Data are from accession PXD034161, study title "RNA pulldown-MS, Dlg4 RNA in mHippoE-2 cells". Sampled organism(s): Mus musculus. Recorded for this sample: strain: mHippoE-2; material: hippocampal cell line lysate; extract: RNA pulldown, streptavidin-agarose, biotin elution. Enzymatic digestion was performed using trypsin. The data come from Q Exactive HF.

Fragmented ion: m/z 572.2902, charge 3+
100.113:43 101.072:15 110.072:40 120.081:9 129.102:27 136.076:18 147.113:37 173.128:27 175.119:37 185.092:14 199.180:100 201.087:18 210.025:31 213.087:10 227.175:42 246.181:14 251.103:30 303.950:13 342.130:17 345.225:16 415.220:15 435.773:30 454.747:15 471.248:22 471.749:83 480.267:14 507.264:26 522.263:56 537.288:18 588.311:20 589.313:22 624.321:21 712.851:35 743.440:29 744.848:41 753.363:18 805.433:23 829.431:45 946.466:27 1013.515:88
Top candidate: LLAEAGM(+15.99)PSPEWNKR (0.90)
Mods: oxidation on M7; Elemental formula: C75H119N21O23S; Calculated monoisotopic mass: 1713.8508 Da; Share of listed intensity explained: 36%; Cleavages seen: 4 of 14; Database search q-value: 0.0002; Source protein: Pseudouridylate synthase TRUB1 (Trub1, Q8C0D0); Residues: 81-95; Residues the ladder does not order: A3-M7, P8-S9, P10-K14
Fragment ions:
y1 175.119
y6 829.431
y6^2 415.220
y8 1013.515
y8^2 507.264
y13^2 744.848
b2 227.175
y13-CH4SO^2 712.851
a2 199.180